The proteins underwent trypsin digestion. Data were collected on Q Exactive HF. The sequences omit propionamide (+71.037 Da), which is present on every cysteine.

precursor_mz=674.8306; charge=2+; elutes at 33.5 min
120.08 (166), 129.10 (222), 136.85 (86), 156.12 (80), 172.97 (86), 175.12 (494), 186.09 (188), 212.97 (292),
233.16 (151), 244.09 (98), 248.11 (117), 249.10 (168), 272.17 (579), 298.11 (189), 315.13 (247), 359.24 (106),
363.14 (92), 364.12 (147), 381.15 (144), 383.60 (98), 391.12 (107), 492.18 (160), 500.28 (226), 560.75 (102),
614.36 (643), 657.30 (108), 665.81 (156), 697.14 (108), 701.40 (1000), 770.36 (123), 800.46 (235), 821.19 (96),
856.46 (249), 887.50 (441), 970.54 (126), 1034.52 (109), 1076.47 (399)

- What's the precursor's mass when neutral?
  1347.647 Da, i.e. (m/z − 1.00728) × 2.

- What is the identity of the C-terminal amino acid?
  R = arginine.

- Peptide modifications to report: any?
  Yes. Reportable: oxidation on M4.

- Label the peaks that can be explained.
  y1 +R	175.12
y3 +LA	359.24
y6 +PAS	614.36
y7 +S	701.40
y8 +V	800.46
y9 +S	887.50
y10 +M(+15.99)	1034.52
b2 +AN	186.09
b3 +E	315.13
y5-NH3	500.28
b3-NH3	298.11
int(NE)	244.09
int(NEM(+15.99))	391.12

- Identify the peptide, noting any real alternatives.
  ANEM(+15.99)SVSPASLAR
Assignment confidence: 99%

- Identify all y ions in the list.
  y1, y3, y6, y7, y8, y9 and y10.

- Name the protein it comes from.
  Cysteine--tRNA ligase, mitochondrial (CARS2, Q2KIF8), residues 121 to 133.